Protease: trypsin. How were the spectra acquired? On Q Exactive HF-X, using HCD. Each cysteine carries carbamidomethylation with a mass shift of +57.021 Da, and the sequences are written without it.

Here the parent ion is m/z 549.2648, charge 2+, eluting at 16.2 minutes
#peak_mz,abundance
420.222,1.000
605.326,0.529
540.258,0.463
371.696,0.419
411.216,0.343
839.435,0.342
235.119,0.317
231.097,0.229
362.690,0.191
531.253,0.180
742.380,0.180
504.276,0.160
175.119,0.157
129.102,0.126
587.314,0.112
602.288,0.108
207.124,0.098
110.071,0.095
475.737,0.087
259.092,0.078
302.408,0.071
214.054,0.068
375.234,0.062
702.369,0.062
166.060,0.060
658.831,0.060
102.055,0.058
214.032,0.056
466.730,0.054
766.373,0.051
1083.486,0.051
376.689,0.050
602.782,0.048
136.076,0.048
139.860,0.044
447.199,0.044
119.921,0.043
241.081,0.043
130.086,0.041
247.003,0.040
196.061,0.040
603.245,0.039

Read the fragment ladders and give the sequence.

Precursor m/z = 549.2648, charge = 2+, neutral mass = 1096.515 Da.

y series, read from the C-terminus, starting from water plus a proton (19.018):
y1 175.119: +156.101 = R
y3 375.234: +200.115 = a gap (could be L/I + S, or T + V, in either order)
y4 504.276: +129.042 = E
y5 605.326: +101.050 = T
y6 742.380: +137.054 = H
y7 839.435: +97.055 = P
What is left from the last y ion to MH+: 258.09 = a mass that would fit E + E

These steps get as far as [258.09]PHTE[200.115]R, leaving the gaps open.

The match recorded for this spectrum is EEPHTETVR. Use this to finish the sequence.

258.09: EE, 258.085 by calculation
200.115: TV, 200.116 by calculation
The whole peptide comes to 1096.515 Da, against 1096.515 measured.

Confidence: 99%
Peaks accounted for: 102.055 a1, 110.071 immonium H, 175.119 y1, 207.124 internal PH-CO, 231.097 a2, 235.119 internal PH, 241.081 b2-H2O, 259.092 b2, 362.690 y6-H2O++, 371.696 y6++, 375.234 y3, 411.216 y7-H2O++, 420.222 y7++, 475.737 y8-H2O++, 504.276 y4, 540.258 prec-H2O++, 587.314 y5-H2O, 605.326 y5, 742.380 y6, 839.435 y7